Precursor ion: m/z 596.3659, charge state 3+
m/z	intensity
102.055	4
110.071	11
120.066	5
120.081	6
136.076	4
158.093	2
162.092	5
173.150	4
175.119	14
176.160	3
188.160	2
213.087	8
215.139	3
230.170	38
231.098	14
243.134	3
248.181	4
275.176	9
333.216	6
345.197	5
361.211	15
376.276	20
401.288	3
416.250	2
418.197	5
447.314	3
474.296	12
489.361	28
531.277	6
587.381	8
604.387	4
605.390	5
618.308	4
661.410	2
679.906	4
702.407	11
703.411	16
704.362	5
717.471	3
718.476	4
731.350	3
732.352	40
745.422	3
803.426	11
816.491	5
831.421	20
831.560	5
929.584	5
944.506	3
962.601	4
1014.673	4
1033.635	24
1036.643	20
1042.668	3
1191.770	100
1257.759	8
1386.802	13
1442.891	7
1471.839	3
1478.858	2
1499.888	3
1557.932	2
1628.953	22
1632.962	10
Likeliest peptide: [TMT6plex]-DLK[TMT6plex]NITNELLR
Probability: 0.90
Theoretical neutral mass: 1786.0718 Da | Error: +2.3 ppm | Matched intensity: 18% | Cleavages seen: 7 of 10 | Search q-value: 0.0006 | Observed mass: 1786.076 Da | Order not fixed by the main ion series: L2-N4, T6-N7
Fragment matches: 175.119 = y1, 401.288 = y3, 745.422 = y6, 1442.891 = y10, 345.197 = b1, 929.584 = b4, 1042.668 = b5, 1257.759 = b7, 1386.802 = b8, 1499.888 = b9, 158.093 = y1-NH3, 1014.673 = a5, 102.055 = imm E, 230.170 = intact tag

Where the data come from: The sample originates from Homo sapiens. The sample: material: esophageal biopsy; multiplexed: Barrett's esophagus, paired adjacent normal and non-Barrett's control biopsies. The peptides result from digestion with trypsin. Measurements were performed with Q Exactive HF-X as the instrument. Fragment m/z values are singly charged equivalents where a charge could be assigned, and as recorded otherwise.